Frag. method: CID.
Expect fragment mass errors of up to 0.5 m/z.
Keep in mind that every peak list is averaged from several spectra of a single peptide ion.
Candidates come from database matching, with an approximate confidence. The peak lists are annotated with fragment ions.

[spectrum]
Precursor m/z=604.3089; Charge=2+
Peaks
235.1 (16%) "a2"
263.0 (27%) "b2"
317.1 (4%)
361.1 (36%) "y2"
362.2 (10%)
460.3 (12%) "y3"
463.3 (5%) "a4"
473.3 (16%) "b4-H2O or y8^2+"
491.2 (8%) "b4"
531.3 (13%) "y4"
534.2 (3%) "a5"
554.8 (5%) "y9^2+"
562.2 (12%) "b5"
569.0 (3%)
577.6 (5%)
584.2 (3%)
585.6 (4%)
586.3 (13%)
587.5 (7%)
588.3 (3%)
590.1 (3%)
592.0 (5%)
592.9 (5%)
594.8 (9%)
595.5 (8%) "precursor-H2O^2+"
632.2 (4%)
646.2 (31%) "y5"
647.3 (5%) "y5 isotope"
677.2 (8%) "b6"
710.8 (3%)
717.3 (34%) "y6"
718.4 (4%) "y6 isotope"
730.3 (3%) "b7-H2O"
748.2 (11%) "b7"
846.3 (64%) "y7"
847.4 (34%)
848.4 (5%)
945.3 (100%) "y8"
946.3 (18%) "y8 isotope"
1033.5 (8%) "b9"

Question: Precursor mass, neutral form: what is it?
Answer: 1206.603 Da, from (m/z − 1.00728) × 2.

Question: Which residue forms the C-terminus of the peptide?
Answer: Residue: arginine (R).

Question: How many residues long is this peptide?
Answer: The peptide is 10 residues long.

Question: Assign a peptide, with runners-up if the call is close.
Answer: VYVEADAVWR, secure

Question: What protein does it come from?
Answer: Single-stranded DNA-binding protein rim1, mitochondrial (rim1, O14087), residues 90 to 99.

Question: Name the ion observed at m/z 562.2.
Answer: The ion b5 gives the peak at m/z 562.2; it corresponds to the first 5 residues (VYVEA), charge 1+.

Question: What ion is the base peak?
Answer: The ion y8 gives the peak at m/z 945.3; it corresponds to the last 8 residues (VEADAVWR), charge 1+.

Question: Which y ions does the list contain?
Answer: y2, y3, y4, y5, y6, y7, y8 and y9.